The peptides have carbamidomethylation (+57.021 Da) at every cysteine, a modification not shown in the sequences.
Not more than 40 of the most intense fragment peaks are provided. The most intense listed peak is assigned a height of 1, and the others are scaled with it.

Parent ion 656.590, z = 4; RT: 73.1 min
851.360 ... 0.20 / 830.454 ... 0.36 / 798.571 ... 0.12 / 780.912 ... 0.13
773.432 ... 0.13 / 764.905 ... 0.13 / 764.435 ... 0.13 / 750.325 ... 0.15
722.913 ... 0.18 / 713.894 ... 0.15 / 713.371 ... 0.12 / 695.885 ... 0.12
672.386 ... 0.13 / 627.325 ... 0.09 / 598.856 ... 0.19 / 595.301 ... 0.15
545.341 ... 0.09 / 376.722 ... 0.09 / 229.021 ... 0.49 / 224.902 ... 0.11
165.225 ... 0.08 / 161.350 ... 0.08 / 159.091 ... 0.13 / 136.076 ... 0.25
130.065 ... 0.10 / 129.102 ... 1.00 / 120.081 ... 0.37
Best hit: KKLLEDRIAEFTTNLTEEEEKS
Posterior probability: 90%
Modifications: none | Calculated mass: 2622.3388 Da | Explained intensity: 51% | Observed mass: 2622.331 Da | Order taken from the database: L3-E10, T16-S22
Peaks accounted for: 129.102 b2^2, 120.081 immonium F, 830.454 b14^2, 851.360 y7, 598.856 b10^2, 722.913 b12^2, 764.435 b13-H2O^2, 773.432 b13^2, 672.386 b11^2

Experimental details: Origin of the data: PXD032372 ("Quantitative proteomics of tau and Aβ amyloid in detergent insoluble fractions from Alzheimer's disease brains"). Origin (species): Homo sapiens. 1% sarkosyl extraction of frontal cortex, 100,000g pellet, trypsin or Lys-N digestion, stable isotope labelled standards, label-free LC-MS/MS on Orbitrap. The sample: material: frontal cortex; clinical group: Alzheimer's disease. Proteolysis was carried out with Lys-N. The fragmentation method was HCD, and the measurements were made on Orbitrap Eclipse.